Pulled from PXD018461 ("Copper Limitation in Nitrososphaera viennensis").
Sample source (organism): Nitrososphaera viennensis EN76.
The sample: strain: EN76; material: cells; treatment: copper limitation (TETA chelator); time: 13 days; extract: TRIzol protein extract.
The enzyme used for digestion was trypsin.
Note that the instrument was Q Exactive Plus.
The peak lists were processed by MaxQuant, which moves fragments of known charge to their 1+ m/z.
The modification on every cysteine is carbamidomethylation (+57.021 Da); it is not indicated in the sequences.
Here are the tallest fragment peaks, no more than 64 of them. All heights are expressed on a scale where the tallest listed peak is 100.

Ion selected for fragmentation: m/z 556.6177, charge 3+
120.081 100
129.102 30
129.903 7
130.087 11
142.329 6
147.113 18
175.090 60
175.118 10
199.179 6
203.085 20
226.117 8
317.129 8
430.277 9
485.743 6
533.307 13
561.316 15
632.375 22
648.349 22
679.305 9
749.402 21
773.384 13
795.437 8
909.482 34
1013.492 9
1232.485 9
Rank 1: FYHGAPVFTSMAALR
Est. probability: 90%
Could also be: none close
Modified residues: none | Error: +1.4 ppm | Explained intensity: 39% | Bond coverage: 5 of 14 | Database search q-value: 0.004 | Protein's organism: Nitrososphaera viennensis | Precursor neutral mass: 1666.831 Da | Residues whose order the peaks leave open: F1-F8, A12-L14
Labelled peaks: 175.12 -> y1 +R, 430.28 -> y4 +AAL, 561.32 -> y5 +M, 648.35 -> y6 +S, 749.40 -> y7 +T, 226.12 -> int GAP, 120.08 -> F immonium